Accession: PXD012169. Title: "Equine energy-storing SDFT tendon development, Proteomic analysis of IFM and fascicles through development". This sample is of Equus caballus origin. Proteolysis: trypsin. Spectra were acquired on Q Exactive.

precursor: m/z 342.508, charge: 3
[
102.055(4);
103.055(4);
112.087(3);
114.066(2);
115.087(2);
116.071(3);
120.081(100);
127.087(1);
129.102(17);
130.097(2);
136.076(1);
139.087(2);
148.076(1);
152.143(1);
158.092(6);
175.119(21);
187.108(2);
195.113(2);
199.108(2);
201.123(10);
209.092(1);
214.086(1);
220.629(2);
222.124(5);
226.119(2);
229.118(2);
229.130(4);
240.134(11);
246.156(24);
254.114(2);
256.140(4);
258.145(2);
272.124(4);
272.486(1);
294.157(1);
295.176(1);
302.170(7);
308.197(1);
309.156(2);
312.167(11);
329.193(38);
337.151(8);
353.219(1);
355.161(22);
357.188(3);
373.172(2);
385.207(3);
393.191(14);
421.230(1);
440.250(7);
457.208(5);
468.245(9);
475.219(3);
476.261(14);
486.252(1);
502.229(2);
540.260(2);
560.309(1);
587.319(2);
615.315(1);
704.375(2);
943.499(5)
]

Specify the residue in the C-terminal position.
Residue: arginine (R).

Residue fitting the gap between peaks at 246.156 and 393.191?
Observed 147.035, residue mass 147.035, matched to methionine (M) with oxidation.

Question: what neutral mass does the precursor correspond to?
1024.502 Da, from (m/z − 1.00728) × 3.

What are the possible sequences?
EKDLFM[+15.9949]AR
Posterior probability: 99%

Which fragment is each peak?
y1 175.119, y2 246.156, y3 393.191, y4 540.260, b2 258.145, b3 373.172, b4 486.252, y1-NH3 158.092, y2-NH3 229.130, y3-CH4SO 329.193, y4-CH4SO 476.261, y6-CH4SO 704.375, b2-H2O 240.134, b3-H2O 355.161, b4-H2O 468.245, b5-H2O 615.315, a1 102.055, int(DL-CO) 201.123, int(DL) 229.118, immonium R-NH3 112.087, immonium F 120.081

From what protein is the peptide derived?
Alpha-fetoprotein (AFP, P49066), residues 346 to 353.

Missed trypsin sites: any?
The sequence shows 1: after K2.

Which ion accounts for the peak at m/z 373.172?
It is b3 at m/z 373.172: the first 3 residues (EKD), charge 1+.